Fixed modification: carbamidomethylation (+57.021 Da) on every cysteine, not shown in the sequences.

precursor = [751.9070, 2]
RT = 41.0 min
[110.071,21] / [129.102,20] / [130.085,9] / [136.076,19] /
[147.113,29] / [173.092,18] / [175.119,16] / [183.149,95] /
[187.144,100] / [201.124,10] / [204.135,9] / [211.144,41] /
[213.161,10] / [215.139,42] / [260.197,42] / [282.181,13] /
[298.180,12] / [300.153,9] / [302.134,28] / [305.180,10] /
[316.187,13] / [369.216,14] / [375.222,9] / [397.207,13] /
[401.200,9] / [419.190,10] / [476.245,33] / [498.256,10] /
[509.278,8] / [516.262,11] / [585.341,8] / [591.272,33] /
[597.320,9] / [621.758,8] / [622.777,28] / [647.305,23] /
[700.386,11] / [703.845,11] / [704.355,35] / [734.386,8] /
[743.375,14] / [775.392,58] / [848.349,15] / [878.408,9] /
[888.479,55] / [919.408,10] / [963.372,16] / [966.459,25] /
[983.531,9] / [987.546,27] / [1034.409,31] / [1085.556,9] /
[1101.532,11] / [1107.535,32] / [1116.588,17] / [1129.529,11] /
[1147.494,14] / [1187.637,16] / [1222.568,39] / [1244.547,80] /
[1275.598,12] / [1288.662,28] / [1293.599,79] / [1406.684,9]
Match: TITAEVLAIDGNTGK
How sure: 99%
Also possible: n/a
Mods: none
Elemental formula: C64H111N17O24
Calculated monoisotopic mass: 1501.7988 Da
Precursor error: +0.4 ppm
Bonds covered: 12 of 14
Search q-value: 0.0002
Source protein: Desmoglein 3 (DSG3, E1BM91)
Organism: Bos taurus
Measured neutral mass: 1501.799 Da
Ions assigned: 129.102 -> y1-H2O, 130.085 -> y1-NH3, 147.113 -> y1, 187.144 -> a2, 204.135 -> y2, 215.139 -> b2, 298.180 -> b3-H2O, 300.153 -> AEV internal, 302.134 -> TAE internal, 305.180 -> y3, 316.187 -> b3, 369.216 -> b4-H2O, 401.200 -> TAEV internal, 476.245 -> y5, 498.256 -> b5-H2O, 516.262 -> b5, 591.272 -> y6, 597.320 -> b6-H2O, 704.355 -> y7, 775.392 -> y8, 888.479 -> y9, 987.546 -> y10, 1116.588 -> y11, 1187.637 -> y12, 1288.662 -> y13

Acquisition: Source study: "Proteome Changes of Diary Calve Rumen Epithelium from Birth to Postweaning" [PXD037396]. Sampled organism(s): Bos taurus. Sample details: strain: Holstein; material: rumen epithelium. For digestion, trypsin was used. Data were collected with HCD fragmentation on Q Exactive HF.